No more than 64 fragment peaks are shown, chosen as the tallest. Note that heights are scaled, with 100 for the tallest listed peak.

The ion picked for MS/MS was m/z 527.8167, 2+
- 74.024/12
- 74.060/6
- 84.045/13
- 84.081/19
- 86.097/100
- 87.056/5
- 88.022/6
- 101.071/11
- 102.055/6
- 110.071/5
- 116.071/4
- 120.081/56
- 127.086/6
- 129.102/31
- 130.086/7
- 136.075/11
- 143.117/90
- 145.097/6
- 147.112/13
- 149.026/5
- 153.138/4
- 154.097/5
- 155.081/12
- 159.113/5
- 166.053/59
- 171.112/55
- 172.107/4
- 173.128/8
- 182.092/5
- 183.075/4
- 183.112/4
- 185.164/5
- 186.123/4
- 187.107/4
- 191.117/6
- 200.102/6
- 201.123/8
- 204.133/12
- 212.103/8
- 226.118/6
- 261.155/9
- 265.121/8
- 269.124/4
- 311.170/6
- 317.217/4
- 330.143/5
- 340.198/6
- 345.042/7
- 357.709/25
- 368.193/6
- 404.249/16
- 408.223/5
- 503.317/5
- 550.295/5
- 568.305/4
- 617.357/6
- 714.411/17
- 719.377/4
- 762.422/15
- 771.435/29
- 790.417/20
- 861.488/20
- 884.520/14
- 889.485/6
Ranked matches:
#1 AVLGPNVSIGK (firm, 99%)
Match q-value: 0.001; Taxon: Homo sapiens
Peak labels:
- 74.024/12 (unassigned)
- 74.060/6 (unassigned)
- 84.045/13 (unassigned)
- 84.081/19 (K-NH3 immonium)
- 86.097/100 (L/I immonium)
- 87.056/5 (N immonium)
- 88.022/6 (unassigned)
- 101.071/11 (unassigned)
- 102.055/6 (unassigned)
- 110.071/5 (unassigned)
- 116.071/4 (unassigned)
- 120.081/56 (unassigned)
- 127.086/6 (internal GP-CO)
- 129.102/31 (y1-H2O)
- 130.086/7 (y1-NH3)
- 136.075/11 (unassigned)
- 143.117/90 (a2)
- 145.097/6 (unassigned)
- 147.112/13 (y1)
- 149.026/5 (unassigned)
- 153.138/4 (unassigned)
- 154.097/5 (unassigned)
- 155.081/12 (internal GP)
- 159.113/5 (unassigned)
- 166.053/59 (unassigned)
- 171.112/55 (b2)
- 172.107/4 (unassigned)
- 173.128/8 (internal SI-CO)
- 182.092/5 (unassigned)
- 183.075/4 (unassigned)
- 183.112/4 (internal SI-H2O)
- 185.164/5 (unassigned)
- 186.123/4 (y2-H2O)
- 187.107/4 (y2-NH3)
- 191.117/6 (unassigned)
- 200.102/6 (unassigned)
- 201.123/8 (internal SI)
- 204.133/12 (y2)
- 212.103/8 (internal PN)
- 226.118/6 (unassigned)
- 261.155/9 (unassigned)
- 265.121/8 (unassigned)
- 269.124/4 (internal GPN)
- 311.170/6 (internal PNV)
- 317.217/4 (y3)
- 330.143/5 (unassigned)
- 340.198/6 (unassigned)
- 345.042/7 (unassigned)
- 357.709/25 (y7 2+)
- 368.193/6 (internal GPNV)
- 404.249/16 (y4)
- 408.223/5 (unassigned)
- 503.317/5 (y5)
- 550.295/5 (unassigned)
- 568.305/4 (internal PNVSIG)
- 617.357/6 (y6)
- 714.411/17 (y7)
- 719.377/4 (unassigned)
- 762.422/15 (unassigned)
- 771.435/29 (y8)
- 790.417/20 (unassigned)
- 861.488/20 (unassigned)
- 884.520/14 (y9)
- 889.485/6 (unassigned)

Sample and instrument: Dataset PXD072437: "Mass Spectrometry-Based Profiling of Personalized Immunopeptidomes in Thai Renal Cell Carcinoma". The sample comes from Homo sapiens. Experimental condition: material: kidney tumour tissue; clinical group: renal cell carcinoma; extract: HLA class I immunopeptides (W6/32 immunoprecipitation); fraction: 2. These peptides were analyzed without prior protease digestion. Instrument used: Q Exactive HF.